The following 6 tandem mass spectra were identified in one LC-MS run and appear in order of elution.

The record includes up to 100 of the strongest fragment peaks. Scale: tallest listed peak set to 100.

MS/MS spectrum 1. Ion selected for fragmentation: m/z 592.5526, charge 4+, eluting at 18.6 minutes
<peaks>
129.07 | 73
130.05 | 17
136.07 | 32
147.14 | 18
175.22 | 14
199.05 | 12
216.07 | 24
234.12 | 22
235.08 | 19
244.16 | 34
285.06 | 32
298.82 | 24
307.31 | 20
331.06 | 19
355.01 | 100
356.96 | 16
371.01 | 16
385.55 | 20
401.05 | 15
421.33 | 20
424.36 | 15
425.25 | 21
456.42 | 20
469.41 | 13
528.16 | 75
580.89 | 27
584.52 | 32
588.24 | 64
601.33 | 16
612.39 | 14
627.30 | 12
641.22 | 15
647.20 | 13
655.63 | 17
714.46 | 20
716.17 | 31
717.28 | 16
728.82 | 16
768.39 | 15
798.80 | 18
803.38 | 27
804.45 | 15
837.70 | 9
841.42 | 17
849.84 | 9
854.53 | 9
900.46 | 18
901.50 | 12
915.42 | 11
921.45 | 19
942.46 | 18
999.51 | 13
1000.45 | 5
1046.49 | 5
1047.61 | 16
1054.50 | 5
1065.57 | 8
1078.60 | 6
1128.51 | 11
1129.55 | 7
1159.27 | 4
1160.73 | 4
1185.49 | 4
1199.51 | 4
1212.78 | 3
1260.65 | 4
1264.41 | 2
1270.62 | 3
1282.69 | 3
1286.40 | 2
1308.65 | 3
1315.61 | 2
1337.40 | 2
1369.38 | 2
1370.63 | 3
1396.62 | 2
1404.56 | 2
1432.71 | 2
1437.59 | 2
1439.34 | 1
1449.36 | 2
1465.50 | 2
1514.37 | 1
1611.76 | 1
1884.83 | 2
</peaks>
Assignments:
147.14,y1 +K
234.12,y2 +S
716.17,y6
942.46,y8 +II
999.51,y9 +G
1128.51,y10 +E
1199.51,y11 +A
714.46,y13++ +NN
285.06,b2 +RK
641.22,b5 +EQV
385.55,b6++ +E
841.42,b7 +A
421.33,b7++
1054.50,b9 +VN
528.16,b9++
584.52,b10++ +N
216.07,y2-H2O
129.07,a1 or y1-H2O
588.24,precursor-H2O++++
717.28,y6 isotope
1000.45,y9 isotope
1129.55,y10 isotope
ID: RKEQVEAVNNAEGIIHDTESK
Assignment confidence: confident, 99%
Bond coverage: 13 of 20

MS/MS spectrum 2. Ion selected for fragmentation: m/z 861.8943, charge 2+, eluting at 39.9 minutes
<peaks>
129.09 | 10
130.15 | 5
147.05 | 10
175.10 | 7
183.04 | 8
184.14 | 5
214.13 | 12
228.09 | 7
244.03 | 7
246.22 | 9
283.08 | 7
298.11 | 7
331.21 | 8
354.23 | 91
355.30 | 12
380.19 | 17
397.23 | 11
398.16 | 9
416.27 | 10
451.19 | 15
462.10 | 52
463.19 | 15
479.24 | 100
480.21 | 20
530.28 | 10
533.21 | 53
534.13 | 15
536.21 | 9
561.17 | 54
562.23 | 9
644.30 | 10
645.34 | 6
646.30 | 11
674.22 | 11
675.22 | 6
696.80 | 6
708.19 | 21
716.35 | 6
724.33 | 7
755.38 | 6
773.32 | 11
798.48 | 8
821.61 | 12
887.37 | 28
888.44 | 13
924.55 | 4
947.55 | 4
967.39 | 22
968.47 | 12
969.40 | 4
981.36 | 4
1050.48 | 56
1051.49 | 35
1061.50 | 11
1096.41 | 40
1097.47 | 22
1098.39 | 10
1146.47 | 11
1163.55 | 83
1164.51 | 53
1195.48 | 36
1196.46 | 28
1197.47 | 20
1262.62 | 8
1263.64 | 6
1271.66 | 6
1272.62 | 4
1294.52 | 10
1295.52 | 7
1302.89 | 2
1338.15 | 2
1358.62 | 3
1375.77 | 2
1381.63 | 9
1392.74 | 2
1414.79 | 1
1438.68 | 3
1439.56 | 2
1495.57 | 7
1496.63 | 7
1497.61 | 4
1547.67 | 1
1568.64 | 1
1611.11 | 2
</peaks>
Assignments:
175.10,y1 +R
536.21,y4 +EMT
708.19,y6 +GD
967.39,y8 +MQ
1096.41,y9 +E
1195.48,y10 +V
1294.52,y11 +V
1381.63,y12 +S
1438.68,y13 +G
1495.57,y14 +G
228.09,b2 +IN
887.37,b9
888.44,b9 isotope
968.47,y8 isotope
1097.47,y9 isotope
1196.46,y10 isotope
1295.52,y11 isotope
1439.56,y13 isotope
1496.63,y14 isotope
ID: INGGSVVEMQGDEMTR
Assignment confidence: fairly confident, 90%
Bond coverage: 11 of 15

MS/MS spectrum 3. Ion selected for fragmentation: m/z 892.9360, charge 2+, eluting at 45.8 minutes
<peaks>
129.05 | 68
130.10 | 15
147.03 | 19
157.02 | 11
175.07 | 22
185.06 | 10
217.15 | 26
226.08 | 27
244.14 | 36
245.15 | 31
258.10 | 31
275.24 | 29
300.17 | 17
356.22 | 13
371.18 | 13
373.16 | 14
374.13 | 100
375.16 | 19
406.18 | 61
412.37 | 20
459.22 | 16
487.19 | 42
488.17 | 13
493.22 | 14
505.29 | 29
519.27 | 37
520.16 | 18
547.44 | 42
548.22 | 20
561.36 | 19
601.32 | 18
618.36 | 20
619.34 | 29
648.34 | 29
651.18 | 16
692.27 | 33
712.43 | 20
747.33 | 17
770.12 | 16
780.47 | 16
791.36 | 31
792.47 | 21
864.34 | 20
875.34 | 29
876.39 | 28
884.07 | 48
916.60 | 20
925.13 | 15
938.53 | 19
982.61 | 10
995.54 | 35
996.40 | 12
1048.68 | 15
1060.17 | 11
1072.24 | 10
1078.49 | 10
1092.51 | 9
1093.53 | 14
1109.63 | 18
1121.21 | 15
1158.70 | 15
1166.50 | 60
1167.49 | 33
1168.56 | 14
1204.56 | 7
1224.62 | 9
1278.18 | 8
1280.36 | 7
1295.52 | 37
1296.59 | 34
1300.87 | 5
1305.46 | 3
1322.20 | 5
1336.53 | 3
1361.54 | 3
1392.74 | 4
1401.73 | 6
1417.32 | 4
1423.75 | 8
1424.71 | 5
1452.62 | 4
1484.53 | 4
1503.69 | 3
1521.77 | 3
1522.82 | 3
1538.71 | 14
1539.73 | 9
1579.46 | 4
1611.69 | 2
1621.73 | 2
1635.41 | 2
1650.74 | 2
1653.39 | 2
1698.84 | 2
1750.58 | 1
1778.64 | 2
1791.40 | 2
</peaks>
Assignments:
175.07,y1 +R
561.36,y5
692.27,y6 +M
791.36,y7 +V
938.53,y8 +F
995.54,y9 +G
1109.63,y10 +N
1166.50,y11 +G
1295.52,y12 +E
1423.75,y13 +K
712.43,y13++
1538.71,y14 +D
770.12,y14++
619.34,b5
1093.53,b10
547.44,b10++
1224.62,b11 +M
157.02,y1-H2O
487.19,y4-NH3
1092.51,y10-NH3
1521.77,y14-NH3
601.32,b5-H2O
648.34,a6 or y12++
884.07,precursor-H2O++
488.17,y4-NH3 isotope
792.47,y7 isotope
996.40,y9 isotope
1167.49,y11 isotope
1296.59,y12 isotope
1424.71,y13 isotope
1522.82,y14-NH3 isotope
1539.73,y14 isotope
ID: VFDKEGNGFVMGSEIR
Assignment confidence: confident, 99%
Bond coverage: 11 of 15

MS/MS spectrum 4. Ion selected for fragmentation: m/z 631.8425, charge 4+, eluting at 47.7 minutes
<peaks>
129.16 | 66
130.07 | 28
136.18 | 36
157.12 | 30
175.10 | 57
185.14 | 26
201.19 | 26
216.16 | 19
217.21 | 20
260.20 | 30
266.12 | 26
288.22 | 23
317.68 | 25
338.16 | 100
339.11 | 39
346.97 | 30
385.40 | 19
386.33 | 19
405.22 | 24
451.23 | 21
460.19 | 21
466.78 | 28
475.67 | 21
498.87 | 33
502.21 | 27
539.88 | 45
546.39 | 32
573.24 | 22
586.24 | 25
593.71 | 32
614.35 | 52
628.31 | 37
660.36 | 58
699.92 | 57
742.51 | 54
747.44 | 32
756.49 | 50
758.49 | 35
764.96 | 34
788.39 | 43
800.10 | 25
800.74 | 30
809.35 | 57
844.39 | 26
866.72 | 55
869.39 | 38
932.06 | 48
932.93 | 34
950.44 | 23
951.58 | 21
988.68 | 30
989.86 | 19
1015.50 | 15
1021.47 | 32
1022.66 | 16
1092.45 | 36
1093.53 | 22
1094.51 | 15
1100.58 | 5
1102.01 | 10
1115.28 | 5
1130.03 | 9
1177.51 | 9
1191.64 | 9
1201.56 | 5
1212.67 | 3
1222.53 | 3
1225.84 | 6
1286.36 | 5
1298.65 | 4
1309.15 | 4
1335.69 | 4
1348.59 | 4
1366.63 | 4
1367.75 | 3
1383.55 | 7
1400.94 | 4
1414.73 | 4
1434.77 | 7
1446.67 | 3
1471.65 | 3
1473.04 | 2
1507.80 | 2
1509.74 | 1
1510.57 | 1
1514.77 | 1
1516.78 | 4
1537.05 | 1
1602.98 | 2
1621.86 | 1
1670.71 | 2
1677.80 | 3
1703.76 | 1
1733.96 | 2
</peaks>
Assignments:
175.10,y1 +R
346.97,y3 +AT
460.19,y4 +L
573.24,y5 +L
660.36,y6 +S
788.39,y7 +Q
498.87,y9++ +AH
1414.73,y12 +FRD
758.49,y13++ +T
809.35,y14++ +T
539.88,y14+++
866.72,y15++ +D
932.06,y16++ +M
988.68,y17++ +L
1102.01,y19++ +LL
1130.03,y20++ +G
266.12,b2 +HK
764.96,b13++
800.74,b14++ +A
869.39,b15++ +H
157.12,y1-H2O
ID: HKGLLLMDTTFRDAHQSLLATR
Assignment confidence: confident, 99%
Bond coverage: 16 of 21

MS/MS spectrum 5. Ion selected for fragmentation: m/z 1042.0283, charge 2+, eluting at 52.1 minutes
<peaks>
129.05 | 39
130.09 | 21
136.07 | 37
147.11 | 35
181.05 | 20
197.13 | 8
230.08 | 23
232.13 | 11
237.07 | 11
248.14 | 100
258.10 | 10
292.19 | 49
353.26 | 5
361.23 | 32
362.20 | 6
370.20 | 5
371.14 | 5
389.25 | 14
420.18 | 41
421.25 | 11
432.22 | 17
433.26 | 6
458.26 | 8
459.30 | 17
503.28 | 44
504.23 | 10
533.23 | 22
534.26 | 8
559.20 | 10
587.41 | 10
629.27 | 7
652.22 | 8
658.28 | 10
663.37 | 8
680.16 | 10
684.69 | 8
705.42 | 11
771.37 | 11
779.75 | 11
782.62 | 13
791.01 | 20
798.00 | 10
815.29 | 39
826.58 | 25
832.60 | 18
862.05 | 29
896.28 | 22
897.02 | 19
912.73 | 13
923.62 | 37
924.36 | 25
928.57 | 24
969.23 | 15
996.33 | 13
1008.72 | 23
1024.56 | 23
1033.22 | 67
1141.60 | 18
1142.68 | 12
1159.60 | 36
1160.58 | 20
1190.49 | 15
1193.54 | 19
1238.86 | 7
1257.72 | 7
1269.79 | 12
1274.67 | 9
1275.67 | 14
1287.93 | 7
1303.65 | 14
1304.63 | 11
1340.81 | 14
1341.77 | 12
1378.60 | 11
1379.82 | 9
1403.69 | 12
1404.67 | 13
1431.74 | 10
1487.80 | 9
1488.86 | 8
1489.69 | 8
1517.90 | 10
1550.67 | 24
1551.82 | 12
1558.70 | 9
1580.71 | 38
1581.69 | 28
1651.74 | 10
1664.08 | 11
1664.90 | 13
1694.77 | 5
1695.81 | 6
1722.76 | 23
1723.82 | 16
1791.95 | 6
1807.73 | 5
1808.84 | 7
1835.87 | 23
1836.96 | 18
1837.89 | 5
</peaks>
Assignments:
147.11,y1 +K
248.14,y2 +T
361.23,y3 +I
432.22,y4 +A
503.28,y5 +A
705.42,y7 +SD
1159.60,y11
1274.67,y12 +D
1403.69,y13 +E
1550.67,y14 +F
832.60,y15++ +L
1791.95,y16 +Q
292.19,b2 +YQ
420.18,b3 +Q
533.23,b4 +L
924.36,b7 +FED
1193.54,b9 +LR
1378.60,b11 +GQ
1580.71,b13 +SD
791.01,b13++
1651.74,b14 +A
826.58,b14++
1722.76,b15 +A
862.05,b15++
1835.87,b16 +I
129.05,y1-H2O
230.08,y2-H2O
1141.60,y11-H2O
1257.72,y12-NH3
663.37,b5-NH3
1694.77,a15
1033.22,precursor-H2O++
362.20,y3 isotope
421.25,b3 isotope
433.26,y4 isotope
504.23,y5 isotope
534.26,b4 isotope
1142.68,y11-H2O isotope
1160.58,y11 isotope
1551.82,y14 isotope
1581.69,b13 isotope
1723.82,b15 isotope
1836.96,b16 isotope
ID: YQQLFEDLRGQSDAAITK
Assignment confidence: confident, 99%
Bond coverage: 13 of 17

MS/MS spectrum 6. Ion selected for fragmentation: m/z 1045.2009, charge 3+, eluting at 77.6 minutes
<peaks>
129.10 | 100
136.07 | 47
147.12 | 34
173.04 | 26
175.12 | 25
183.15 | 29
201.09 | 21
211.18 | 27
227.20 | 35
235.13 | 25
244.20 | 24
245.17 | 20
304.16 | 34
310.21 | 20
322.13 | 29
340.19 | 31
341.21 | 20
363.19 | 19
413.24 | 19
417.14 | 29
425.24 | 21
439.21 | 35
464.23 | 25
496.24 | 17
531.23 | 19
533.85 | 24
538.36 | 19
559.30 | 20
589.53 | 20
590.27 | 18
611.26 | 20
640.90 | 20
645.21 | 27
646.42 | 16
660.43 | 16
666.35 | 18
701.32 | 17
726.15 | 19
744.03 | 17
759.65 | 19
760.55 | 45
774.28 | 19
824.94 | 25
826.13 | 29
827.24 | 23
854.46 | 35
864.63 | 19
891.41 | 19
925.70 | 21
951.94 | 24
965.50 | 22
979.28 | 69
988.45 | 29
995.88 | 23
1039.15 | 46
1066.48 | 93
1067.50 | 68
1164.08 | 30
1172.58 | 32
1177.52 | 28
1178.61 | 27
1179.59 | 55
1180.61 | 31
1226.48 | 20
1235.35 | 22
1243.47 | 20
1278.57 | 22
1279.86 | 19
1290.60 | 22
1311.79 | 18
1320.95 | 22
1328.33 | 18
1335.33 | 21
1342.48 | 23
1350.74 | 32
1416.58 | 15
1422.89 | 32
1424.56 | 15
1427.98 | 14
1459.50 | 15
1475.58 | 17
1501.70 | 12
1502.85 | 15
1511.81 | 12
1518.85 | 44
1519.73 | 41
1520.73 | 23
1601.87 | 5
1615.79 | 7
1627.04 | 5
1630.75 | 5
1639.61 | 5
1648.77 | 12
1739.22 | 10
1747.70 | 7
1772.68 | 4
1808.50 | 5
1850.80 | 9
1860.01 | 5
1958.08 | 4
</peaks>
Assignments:
175.12,y1 +R
531.23,y4 +DLK
854.46,y7 +GEH
1066.48,y9 +PD
533.85,y9++
1179.59,y10 +L
590.27,y10++
1518.85,y13 +PEI
1860.01,y16 +IVE
979.28,y17++ +P
235.13,b2 +YA
322.13,b3 +S
538.36,b5 +IC
666.35,b6 +Q
965.50,b9 +QNG
1177.52,b11 +IV
744.03,b14++ +PIV
1615.79,b15 +E
1416.58,b26++
1630.75,y14-NH3
304.16,b3-H2O
417.14,b4-H2O
891.41,b8-NH3
1039.15,precursor-H2O+++
136.07,immonium Y
1067.50,y9 isotope
1180.61,y10 isotope
1519.73,y13 isotope
ID: YASICQQNGIVPIVEPEILPDGEHDLKR
Assignment confidence: confident, 99%
Bond coverage: 15 of 27

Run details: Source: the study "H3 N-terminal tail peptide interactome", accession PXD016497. The sample derives from Xenopus laevis. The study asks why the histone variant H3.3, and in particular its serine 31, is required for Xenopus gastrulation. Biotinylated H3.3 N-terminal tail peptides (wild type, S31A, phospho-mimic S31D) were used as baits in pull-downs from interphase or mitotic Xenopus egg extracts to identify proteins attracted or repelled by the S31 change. Streptavidin beads carrying biotinylated H3.3 tail peptides incubated with interphase or mitotic egg extracts, washed, on-bead trypsin/LysC digestion, C18 StageTip desalting; RSLCnano nanoLC coupled to an Orbitrap Fusion Tribrid; Sequest HF search (Proteome Discoverer). Proteolysis: trypsin. Precursors were fragmented using HCD. Fragment masses are of low resolution, good to about 0.5 m/z.